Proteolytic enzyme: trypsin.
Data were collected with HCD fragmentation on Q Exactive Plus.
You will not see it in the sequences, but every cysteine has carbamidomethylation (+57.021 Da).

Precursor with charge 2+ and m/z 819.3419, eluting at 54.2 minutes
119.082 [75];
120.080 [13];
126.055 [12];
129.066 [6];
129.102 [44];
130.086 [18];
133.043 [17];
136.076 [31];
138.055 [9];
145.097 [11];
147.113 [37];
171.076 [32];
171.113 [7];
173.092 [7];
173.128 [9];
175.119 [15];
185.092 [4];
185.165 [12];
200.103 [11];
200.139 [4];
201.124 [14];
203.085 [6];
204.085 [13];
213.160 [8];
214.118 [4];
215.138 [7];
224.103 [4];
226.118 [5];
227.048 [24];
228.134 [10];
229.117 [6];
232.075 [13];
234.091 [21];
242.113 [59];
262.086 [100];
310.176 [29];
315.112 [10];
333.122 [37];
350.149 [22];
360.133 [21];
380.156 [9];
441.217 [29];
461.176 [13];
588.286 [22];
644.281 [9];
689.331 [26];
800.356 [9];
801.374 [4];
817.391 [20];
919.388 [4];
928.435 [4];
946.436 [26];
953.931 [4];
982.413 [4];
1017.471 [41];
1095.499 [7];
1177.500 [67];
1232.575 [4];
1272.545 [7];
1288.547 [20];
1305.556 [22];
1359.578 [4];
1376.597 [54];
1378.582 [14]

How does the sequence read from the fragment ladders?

A neutral mass of 1636.669 Da follows from the precursor at m/z 819.3419 with charge 2+.

Here is the y series, read from the C-terminus and starting from water plus a proton (19.018):
y1 147.113: +128.095 = K
y2 310.176: +163.063 = Y
y3 441.217: +131.041 = M
y4 588.286: +147.069 = F
y5 689.331: +101.045 = T
y6 817.391: +128.060 = Q
y7 946.436: +129.045 = E
y8 1017.471: +71.035 = A
y9 1177.500: +160.029 = C(+57.02)
y10 1305.556: +128.056 = Q
y11 1376.597: +71.041 = A
The gap from the last y ion to the whole peptide (MH+) is 261.08, which corresponds to a gap consistent with C(+57.02) + T, or M(+15.99) + N

b series, N-terminal residue first, counted from a proton (1.007):
b2 262.086: +261.079 = a gap consistent with C(+57.02) + T, or M(+15.99) + N
b3 333.122: +71.036 = A

From these steps alone: [261.079]AQCAEQTFMYK.

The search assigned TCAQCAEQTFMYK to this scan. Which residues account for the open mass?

TC[Carbamidomethyl] weighs 261.078, for the gap of 261.079.
Its calculated mass is 1636.668 Da, and the precursor gives 1636.669.

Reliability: 99%
Fragment annotation:
120.080,immonium F
129.102,y1-18
130.086,y1-17
133.043,immonium C(cam)
136.076,immonium Y
147.113,y1
200.103,int(AQ)
232.075,int(CA)
234.091,a2
262.086,b2
310.176,y2
315.112,b3-18
333.122,b3
360.133,int(CAQ)
441.217,y3
588.286,y4
644.281,y10-18^2
689.331,y5
800.356,y6-17
817.391,y6
946.436,y7
1017.471,y8
1177.500,y9
1305.556,y10
1359.578,y11-17
1376.597,y11